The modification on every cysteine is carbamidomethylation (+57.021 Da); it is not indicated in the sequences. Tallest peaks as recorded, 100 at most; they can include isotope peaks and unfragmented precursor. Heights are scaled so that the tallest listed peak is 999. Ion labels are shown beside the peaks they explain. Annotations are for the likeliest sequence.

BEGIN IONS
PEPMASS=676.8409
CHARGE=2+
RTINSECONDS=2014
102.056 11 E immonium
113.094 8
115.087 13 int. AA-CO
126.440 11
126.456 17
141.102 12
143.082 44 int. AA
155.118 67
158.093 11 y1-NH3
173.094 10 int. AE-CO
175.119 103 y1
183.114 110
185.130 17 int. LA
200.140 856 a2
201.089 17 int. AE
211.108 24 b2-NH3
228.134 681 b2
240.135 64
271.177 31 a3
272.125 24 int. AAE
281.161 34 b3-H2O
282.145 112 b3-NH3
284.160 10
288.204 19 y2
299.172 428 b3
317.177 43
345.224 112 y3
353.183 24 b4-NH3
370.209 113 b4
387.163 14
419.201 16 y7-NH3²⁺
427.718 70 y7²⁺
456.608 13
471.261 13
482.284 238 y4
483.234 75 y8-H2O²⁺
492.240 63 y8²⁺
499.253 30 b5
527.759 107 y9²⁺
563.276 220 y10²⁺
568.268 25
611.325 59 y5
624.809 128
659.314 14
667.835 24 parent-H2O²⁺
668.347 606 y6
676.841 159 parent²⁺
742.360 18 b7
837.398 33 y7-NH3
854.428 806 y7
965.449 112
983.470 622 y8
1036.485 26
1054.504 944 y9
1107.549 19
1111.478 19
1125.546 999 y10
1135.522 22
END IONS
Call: NLAAEWGEHGIR (99%)
PTMs: none
Explained intensity: 91%
Bonds covered: 10 of 11
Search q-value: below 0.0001
Protein match: Uncharacterized protein (SMACR_04992, A0A8S8ZZE8)
Position in protein: 258-269
Protein's organism: Sordaria macrospora
Residues whose order the peaks leave open: N1-L2

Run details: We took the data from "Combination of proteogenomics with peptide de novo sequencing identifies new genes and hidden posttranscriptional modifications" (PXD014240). The origin of the sample is Sordaria macrospora. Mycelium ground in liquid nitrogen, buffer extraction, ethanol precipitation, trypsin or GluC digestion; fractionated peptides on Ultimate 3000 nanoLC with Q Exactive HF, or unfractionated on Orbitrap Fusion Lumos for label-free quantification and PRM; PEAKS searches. The sample: strain: R19027 (wild type); genotype: wild type; genome: PRJNA391581; material: mycelium; time: 7 days; medium: BMM liquid medium; method: trypsin digestion, pH 8. The protease used was trypsin.